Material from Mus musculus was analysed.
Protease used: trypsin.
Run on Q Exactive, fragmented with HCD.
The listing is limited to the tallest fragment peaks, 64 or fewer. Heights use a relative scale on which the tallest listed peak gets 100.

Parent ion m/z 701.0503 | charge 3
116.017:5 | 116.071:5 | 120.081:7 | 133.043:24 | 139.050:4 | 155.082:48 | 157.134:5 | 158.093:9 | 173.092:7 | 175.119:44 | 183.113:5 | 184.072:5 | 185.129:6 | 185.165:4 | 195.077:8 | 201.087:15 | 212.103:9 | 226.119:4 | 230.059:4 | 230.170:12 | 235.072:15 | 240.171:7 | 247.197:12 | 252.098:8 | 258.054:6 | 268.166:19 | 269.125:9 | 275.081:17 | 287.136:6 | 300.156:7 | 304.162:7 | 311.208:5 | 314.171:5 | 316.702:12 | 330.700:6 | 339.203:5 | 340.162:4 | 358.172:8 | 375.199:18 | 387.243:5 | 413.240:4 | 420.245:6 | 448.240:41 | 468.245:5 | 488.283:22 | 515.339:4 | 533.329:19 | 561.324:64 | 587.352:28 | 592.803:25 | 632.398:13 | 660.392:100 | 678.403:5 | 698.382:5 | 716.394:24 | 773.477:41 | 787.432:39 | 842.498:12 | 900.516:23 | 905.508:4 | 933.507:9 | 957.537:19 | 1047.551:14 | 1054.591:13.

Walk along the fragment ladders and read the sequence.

The precursor appears at m/z 701.0503 with charge 3+; its neutral mass is 2100.129 Da.

y fragments, read from the C-terminus, starting with one water and one proton (19.018):
y1 175.119: +156.101 = R
y2 304.162: +129.043 = E
y3 375.199: +71.037 = A
y4 488.283: +113.084 = L/I
y5 587.352: +99.069 = V
y6 716.394: +129.042 = E
y7 787.432: +71.038 = A
y8 900.516: +113.084 = L/I
y9 957.537: +57.021 = G
y10 1054.591: +97.054 = P
MH+ exceeds the last y ion by 1046.55, corresponding to residues left unassigned

b series, read from the N-terminus, starting from a proton (1.007):
b ion 448.240: +447.233 = possibly A + M(+15.99), or M + S, after taking off the terminal +229.16
b ion 561.324: +113.084 = L/I
b ion 660.392: +99.068 = V
b ion 773.477: +113.085 = L/I
b ion 933.507: +160.030 = C(+57.02)
b ion 1047.551: +114.044 = N

Together the steps give <447.233>LVLC[+57.0215]NPGLAEVLAER, with each open stretch written as its mass. Each L may be isoleucine.

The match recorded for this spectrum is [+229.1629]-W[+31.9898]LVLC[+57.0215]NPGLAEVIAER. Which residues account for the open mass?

[+229.1629]-W[+31.9898] weighs 447.232, for the gap of 447.233.
The whole peptide comes to 2100.124 Da, against 2100.129 measured.

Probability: 90%
Peak labels: immonium C(cam) 133.043, int PG 155.082, int LA-CO 157.134, y1-NH3 158.093, int AE-CO 173.092, y1 175.119, int LA 185.129, int AE 201.087, int NP 212.103, intact tag 230.170, int PGL 268.166, int NPG 269.125, int C[+57.0215]N 275.081, y2-NH3 287.136, int AEV 300.156, y2 304.162, int LAE 314.171, int PGLA 339.203, y3-NH3 358.172, y3 375.199, int LAEV 413.240, a1 420.245, b1 448.240, int PGLAE 468.245, y4 488.283, a2 533.329, b2 561.324, y5 587.352, a3 632.398, b3 660.392, y6-H2O 698.382, y6 716.394, b4 773.477, y7 787.432, y8 900.516, a5 905.508, b5 933.507, y9 957.537, b6 1047.551, y10 1054.591